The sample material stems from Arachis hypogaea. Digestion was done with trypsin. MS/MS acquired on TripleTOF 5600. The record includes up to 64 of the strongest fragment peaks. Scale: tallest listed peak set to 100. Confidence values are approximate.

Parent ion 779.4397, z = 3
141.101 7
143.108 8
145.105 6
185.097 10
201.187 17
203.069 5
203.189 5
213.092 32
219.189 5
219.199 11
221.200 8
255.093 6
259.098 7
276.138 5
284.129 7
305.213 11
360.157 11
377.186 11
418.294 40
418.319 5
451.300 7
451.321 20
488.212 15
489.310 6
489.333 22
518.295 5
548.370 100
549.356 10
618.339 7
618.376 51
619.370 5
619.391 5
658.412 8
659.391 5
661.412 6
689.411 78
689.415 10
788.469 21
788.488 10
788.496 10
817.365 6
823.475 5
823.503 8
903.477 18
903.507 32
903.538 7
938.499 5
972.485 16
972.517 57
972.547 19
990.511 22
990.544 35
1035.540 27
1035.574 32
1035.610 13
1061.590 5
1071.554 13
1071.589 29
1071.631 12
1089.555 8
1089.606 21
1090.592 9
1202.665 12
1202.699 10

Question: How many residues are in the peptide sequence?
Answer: Length: 16 residues.

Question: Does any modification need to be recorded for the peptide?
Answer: Yes, the following: an iTRAQ 8-plex tag on the N-terminus and an iTRAQ 8-plex tag on K16.

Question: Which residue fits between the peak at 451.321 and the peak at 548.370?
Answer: The observed gap, 97.049, agrees with the residue mass of proline (P), 97.053.

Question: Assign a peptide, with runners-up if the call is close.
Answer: (+304.21)-LAEAVDSVIVPDFQPK(+304.21)
Assignment confidence: 99%

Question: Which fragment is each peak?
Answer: y1 451.321, y2 548.370, y4 823.503, y6 1035.574, y6^2+ 518.295, b1 418.294, b2 489.333, b3 618.376, b4 689.415, b5 788.488, b6 903.507, b7 990.544, b8 1089.606, b9 1202.699, y3-NH3 659.391, b7-H2O 972.517, b8-H2O 1071.589, internal PDF 360.157, internal PDFQ 488.212, whole tag 305.213

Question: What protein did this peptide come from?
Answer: E1 ubiquitin-activating enzyme (Ahy_A07g032472, A0A445C6Y4), residues 921 to 936.

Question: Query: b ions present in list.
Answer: b1, b2, b3, b4, b5, b6, b7, b8 and b9.

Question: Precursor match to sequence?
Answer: m/z calculated: 779.4489. Resulting error: -11.8 ppm.